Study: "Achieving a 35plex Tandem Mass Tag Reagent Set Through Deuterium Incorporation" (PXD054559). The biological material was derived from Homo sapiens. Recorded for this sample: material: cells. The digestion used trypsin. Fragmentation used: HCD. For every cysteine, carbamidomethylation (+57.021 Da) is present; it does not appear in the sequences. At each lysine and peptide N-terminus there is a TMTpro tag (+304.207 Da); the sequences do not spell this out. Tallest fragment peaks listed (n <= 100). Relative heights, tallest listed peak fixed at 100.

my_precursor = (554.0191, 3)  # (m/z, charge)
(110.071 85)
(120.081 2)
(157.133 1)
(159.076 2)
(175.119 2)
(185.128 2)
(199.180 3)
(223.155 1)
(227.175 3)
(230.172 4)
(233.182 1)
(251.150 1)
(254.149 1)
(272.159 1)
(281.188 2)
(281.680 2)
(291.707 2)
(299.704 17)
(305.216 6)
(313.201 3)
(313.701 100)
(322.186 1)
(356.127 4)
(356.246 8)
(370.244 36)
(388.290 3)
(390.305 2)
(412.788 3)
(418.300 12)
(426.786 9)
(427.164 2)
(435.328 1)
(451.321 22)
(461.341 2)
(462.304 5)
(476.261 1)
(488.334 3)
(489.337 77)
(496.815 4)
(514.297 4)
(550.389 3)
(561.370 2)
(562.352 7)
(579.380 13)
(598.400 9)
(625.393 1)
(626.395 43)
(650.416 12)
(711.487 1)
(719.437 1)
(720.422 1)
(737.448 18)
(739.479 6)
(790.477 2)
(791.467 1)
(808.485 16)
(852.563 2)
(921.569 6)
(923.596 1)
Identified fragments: b3++ 313.70; imm. H 110.07; b2 489.34; b3 626.40; b4++ 370.24; y1 451.32; y4 737.45; y5 808.49; y2 579.38; b1 418.30; y3 650.42; b5++ 426.79; a3 598.40; y2-NH3 562.35; b4 739.48; y6 921.57; whole tag 305.22; b6++ 462.30; b7-H2O++ 496.82; LL internal 227.18; LL-CO internal 199.18; a1 390.31; b5 852.56; AS internal 159.08; y2-H2O 561.37; a2 461.34; LA internal 185.13; y5-H2O 790.48; y2-NH3++ 281.68; y4-NH3 720.42; LA-CO internal 157.13; y4-H2O 719.44; a4 711.49; AHL internal 322.19; HL internal 251.15; LAS internal 272.16; HL-CO internal 223.16; LAS-H2O internal 254.15; b6 923.60
Best candidate: LAHLLASAQK [0.99]
Mods: only the fixed ones
Formula: C63[13C]14H132N16[15N]4O19
Share of listed intensity explained: 88%
From protein: Golgin subfamily A member 2 (GOLGA2, Q08379)
Protein's organism: Homo sapiens
Observed mass: 1659.035 Da
Stretches of unproven order: none